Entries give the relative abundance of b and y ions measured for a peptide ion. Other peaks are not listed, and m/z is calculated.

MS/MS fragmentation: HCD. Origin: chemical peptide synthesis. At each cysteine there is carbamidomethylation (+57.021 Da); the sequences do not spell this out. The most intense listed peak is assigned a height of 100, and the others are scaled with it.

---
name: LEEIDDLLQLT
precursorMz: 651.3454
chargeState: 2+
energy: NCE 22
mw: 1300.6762
data:
  120.066: 30  # y1
  233.150: 66  # y2
  243.134: 25  # b2
  361.208: 18  # y3
  372.177: 20  # b3
  715.314: 20  # b6
  828.399: 50  # b7
  941.483: 40  # b8
  1069.541: 100  # b9
  1182.625: 12  # b10

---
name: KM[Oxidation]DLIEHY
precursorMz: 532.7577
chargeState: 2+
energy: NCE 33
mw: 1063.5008
data:
  182.081: 47  # y1
  276.138: 6  # b2
  319.140: 100  # y2
  391.165: 8  # b3
  442.221: 28  # b7 2+
  448.183: 36  # y3
  504.249: 10  # b4
  561.267: 17  # y4
  617.333: 14  # b5
  674.351: 14  # y5
  746.375: 50  # b6
  789.378: 39  # y6
  883.434: 8  # b7
  936.413: 29  # y7

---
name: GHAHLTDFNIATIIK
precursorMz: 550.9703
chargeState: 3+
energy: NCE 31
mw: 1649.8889
data:
  147.113: 29  # y1
  187.144: 4  # y3 2+
  195.088: 21  # b2
  202.095: 5  # b4 2+
  258.638: 11  # b5 2+
  260.197: 37  # y2
  266.125: 10  # b3
  309.161: 24  # b6 2+
  329.729: 2  # y6 2+
  366.675: 80  # b7 2+
  373.281: 15  # y3
  403.184: 44  # b4
  440.209: 23  # b8 2+
  474.329: 38  # y4
  497.230: 65  # b9 2+
  516.268: 26  # b5
  545.366: 100  # y5
  553.773: 17  # b10 2+
  589.291: 5  # b11 2+
  617.315: 10  # b6
  639.815: 5  # b12 2+
  658.450: 45  # y6
  732.342: 50  # b7
  772.493: 40  # y7
  879.411: 22  # b8
  919.561: 11  # y8
  993.454: 42  # b9
  1034.588: 13  # y9
  1135.636: 5  # y10
  1248.720: 1  # y11

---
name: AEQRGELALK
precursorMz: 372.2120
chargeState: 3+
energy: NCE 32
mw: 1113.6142
data:
  147.113: 100  # y1
  201.087: 22  # b2
  260.197: 40  # y2
  331.234: 23  # y3
  444.318: 11  # y4
  457.775: 44  # y8 2+
  522.296: 30  # y9 2+
  542.268: 5  # b5
  630.382: 6  # y6
  671.311: 22  # b6
  784.395: 69  # b7
  855.432: 5  # b8

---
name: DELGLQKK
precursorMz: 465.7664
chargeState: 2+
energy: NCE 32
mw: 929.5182
data:
  147.113: 10  # y1
  245.077: 92  # b2
  275.208: 21  # y2
  287.190: 2  # y5 2+
  343.732: 24  # y6 2+
  358.161: 3  # b3
  403.266: 10  # y3
  408.253: 6  # y7 2+
  415.182: 7  # b4
  516.350: 12  # y4
  573.372: 100  # y5
  686.456: 74  # y6

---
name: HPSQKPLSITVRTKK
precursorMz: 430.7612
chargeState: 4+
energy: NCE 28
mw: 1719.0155
data:
  147.113: 23  # y1
  211.147: 8  # y5 3+
  235.119: 41  # b2
  289.656: 5  # b5 2+
  322.151: 8  # b3
  338.182: 8  # b6 2+
  366.740: 5  # y6 2+
  381.580: 59  # y10 3+
  394.724: 8  # b7 2+
  423.282: 3  # y7 2+
  450.210: 13  # b4
  466.798: 33  # y8 2+
  495.975: 10  # y13 3+
  523.340: 31  # y9 2+
  525.311: 21  # b14 3+
  528.326: 100  # y14 3+
  571.866: 92  # y10 2+
  578.305: 8  # b5
  635.914: 8  # y11 2+
  699.943: 5  # y12 2+
  732.473: 13  # y6
  743.459: 8  # y13 2+
  845.557: 5  # y7
  932.589: 10  # y8

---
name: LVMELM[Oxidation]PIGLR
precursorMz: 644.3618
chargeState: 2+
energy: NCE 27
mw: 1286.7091
data:
  175.119: 8  # y1
  213.160: 57  # b2
  344.200: 8  # b3
  345.224: 20  # y3
  408.244: 14  # y7 2+
  472.765: 4  # y8 2+
  473.243: 14  # b4
  538.286: 43  # y9 2+
  555.361: 80  # y5
  586.327: 7  # b5
  587.820: 6  # y10 2+
  702.397: 52  # y6
  733.362: 9  # b6
  815.481: 44  # y7
  944.523: 44  # y8
  1075.564: 100  # y9
  1174.632: 3  # y10

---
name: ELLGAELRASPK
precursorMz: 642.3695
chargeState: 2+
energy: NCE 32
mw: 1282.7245
data:
  147.113: 4  # y1
  243.134: 53  # b2
  244.166: 28  # y2
  331.198: 4  # y3
  356.218: 3  # b3
  400.735: 2  # y7 2+
  402.235: 2  # y4
  413.239: 3  # b4
  436.253: 3  # y8 2+
  464.764: 17  # y9 2+
  484.277: 2  # b5
  521.306: 54  # y10 2+
  558.336: 6  # y5
  577.848: 12  # y11 2+
  671.420: 18  # y6
  800.462: 25  # y7
  871.500: 19  # y8
  882.504: 2  # b8
  928.521: 100  # y9
  953.541: 2  # b9
  1040.573: 18  # b10
  1041.605: 57  # y10